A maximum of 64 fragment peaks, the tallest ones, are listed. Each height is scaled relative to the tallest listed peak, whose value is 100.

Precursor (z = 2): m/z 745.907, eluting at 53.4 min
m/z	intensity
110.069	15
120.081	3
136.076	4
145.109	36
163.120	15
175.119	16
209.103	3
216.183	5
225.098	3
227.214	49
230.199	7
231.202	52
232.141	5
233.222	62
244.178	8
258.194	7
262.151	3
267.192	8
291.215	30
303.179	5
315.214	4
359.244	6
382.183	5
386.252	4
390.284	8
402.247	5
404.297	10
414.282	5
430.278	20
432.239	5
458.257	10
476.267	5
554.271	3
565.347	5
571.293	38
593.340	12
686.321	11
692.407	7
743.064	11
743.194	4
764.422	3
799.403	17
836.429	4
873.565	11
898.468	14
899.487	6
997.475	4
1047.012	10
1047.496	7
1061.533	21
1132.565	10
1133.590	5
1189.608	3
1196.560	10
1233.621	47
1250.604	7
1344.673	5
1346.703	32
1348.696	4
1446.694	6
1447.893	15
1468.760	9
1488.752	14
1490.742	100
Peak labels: 175.12 -> y1 +R | 262.15 -> y2 +S | 571.29 -> y5 +TAH | 686.32 -> y6 +D | 799.40 -> y7 +I | 898.47 -> y8 +V | 1061.53 -> y9 +Y | 1132.57 -> y10 +A | 1233.62 -> y11 +T | 258.19 -> b1 +(itraq4)-I | 359.24 -> b2 +T | 430.28 -> b3 +A | 593.34 -> b4 +Y | 692.41 -> b5 +V | 382.18 -> y3-17 | 554.27 -> y5-17 | 230.20 -> a1 | 565.35 -> a4 | 110.07 -> imm H | 136.08 -> imm Y | 145.11 -> tag ion
Putative IDs:
* (itraq4)-ITAYVIDTAHSR 0.99
Mods: an iTRAQ 4-plex tag on the N-terminus | Chemical formula: C63[13C]3H107N18[15N]O20 | Share of listed intensity explained: 35% | Bonds covered: 9 of 11 | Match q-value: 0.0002 | Precursor neutral mass: 1489.799 Da | Residues whose order the peaks leave open: T8-H10

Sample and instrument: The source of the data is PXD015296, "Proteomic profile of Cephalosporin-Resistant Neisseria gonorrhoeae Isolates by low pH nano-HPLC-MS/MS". The analysed material came from Neisseria gonorrhoeae. The sample: material: cells; medium: GC agar; time: 20 h growth; extract: whole-cell lysate, tryptic peptides; itraq channels: reference strain ATCC 49226 (114) and three cephalosporin-resistant clinical isolates (115, 116, 117). For digestion, trypsin was used. The mass spectrometer used for acquisition was Q Exactive.